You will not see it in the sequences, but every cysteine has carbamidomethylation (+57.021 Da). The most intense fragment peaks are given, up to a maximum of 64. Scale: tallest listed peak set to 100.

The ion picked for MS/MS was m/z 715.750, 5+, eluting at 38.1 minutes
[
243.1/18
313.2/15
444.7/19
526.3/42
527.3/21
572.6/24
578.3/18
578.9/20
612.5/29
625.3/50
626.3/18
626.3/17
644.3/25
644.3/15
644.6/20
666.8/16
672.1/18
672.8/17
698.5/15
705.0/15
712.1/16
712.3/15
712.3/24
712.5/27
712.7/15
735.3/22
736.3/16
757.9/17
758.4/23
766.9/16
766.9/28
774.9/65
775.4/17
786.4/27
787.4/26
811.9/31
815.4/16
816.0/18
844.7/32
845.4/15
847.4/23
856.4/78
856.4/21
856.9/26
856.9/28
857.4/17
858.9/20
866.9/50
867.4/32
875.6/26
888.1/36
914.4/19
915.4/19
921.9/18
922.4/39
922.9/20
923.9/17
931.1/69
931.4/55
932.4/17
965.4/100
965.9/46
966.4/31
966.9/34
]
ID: SDEQERGITIKSTSISMYYRVSEECVEHLK
Match probability: 0.90
Chemical formula: C151H244N42O54S2 | Theoretical neutral mass: 3573.7079 Da | Explained intensity: 35% | Bonds covered: 11 of 29 | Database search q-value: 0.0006 | Order taken from the database: S1-I8, T9-S12, T13-S14, Y19-E23, E27-K30
Annotated peaks: y4+ = 526.3, y5+ = 625.3, y7+ = 914.4, y12++ = 774.9, y13++ = 856.4, y15++ = 965.4, b8+ = 915.4, b12++ = 672.8, b14++ = 766.9, b16++ = 866.9, b23+++ = 888.1, b24+++ = 931.1, prec-H2O^5 = 712.3, y5+ isotope = 626.3

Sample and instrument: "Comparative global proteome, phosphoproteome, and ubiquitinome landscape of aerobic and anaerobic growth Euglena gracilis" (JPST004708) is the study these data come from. The sample was prepared from Euglena gracilis. Proteins were digested with trypsin. Expect fragment mass errors of up to 0.5 m/z.